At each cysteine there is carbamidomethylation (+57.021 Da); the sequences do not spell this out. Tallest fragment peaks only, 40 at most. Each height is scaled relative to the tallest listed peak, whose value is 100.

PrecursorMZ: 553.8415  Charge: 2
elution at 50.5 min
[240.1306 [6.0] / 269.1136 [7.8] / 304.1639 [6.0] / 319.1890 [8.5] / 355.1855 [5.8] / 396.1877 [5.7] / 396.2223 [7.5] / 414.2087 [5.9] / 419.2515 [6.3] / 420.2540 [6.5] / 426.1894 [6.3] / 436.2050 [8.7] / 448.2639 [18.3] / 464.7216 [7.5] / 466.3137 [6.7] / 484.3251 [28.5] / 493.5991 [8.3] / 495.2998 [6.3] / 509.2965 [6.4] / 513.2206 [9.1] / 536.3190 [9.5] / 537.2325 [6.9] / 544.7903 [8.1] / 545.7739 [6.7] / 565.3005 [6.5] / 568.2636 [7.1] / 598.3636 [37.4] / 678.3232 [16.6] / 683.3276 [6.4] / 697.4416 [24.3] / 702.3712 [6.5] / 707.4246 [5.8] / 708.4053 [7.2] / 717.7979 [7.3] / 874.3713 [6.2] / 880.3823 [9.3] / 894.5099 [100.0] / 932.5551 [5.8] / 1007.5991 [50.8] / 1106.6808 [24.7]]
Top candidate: VLGS[Dehydrated]AVNPVLR (85%) or something unlisted (15%)
Elemental formula: C50H87N15O13 | Monoisotopic mass: 1105.6608 Da | Error: +6.9 ppm | Explained intensity: 51%
Matched peaks: 419.2515 [y8++] | 466.3137 [y4-H2O] | 484.3251 [y4] | 495.2998 [y10-H2O++] | 598.3636 [y5] | 697.4416 [y6] | 894.5099 [y9] | 932.5551 [b10] | 1007.5991 [y10]

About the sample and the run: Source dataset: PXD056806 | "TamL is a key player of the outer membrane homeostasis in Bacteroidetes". The sample material stems from Flavobacterium johnsoniae. Sample conditions: medium: CYE medium. Proteins were digested with trypsin. Recorded on timsTOF Pro.